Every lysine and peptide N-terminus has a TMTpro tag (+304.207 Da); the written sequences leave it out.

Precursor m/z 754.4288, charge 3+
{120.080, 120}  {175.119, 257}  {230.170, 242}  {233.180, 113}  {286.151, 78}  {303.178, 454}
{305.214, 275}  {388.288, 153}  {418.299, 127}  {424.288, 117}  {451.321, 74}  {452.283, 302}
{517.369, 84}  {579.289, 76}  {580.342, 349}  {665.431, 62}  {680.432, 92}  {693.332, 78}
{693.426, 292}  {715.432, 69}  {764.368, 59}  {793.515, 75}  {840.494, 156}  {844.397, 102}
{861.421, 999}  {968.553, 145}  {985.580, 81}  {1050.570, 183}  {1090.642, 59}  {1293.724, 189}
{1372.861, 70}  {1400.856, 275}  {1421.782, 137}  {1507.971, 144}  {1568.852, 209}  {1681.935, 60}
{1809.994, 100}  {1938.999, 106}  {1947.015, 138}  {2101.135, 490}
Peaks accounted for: imm F at 120.080, y1 at 175.119, y2-NH3 at 286.151, y2 at 303.178, whole tag at 305.214, a1 at 424.288, b1 at 452.283, y4 at 579.289, b2 at 580.342, a3 at 665.431, y5 at 693.332, b3 at 693.426, y6 at 764.368, b4 at 840.494, y7-NH3 at 844.397, y7 at 861.421, b5 at 968.553, y8 at 1293.724, a6 at 1372.861, b6 at 1400.856, y9 at 1421.782, y10 at 1568.852, y11 at 1681.935, y12 at 1809.994
Hits:
#1 FQLFQKPANFEQR	99%
Modified residues: only the fixed ones; Chemical formula: C93[13C]14H163N23[15N]4O26; Explained intensity: 69%; Bonds covered: 11 of 12; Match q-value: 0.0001; From protein: Utrophin (Utrn, E9Q6R7); Location: 1431-1443

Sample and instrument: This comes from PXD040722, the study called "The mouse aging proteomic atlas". Sample species: Mus musculus. Peptides were produced with trypsin as the protease. MS/MS acquired on Orbitrap Fusion Lumos.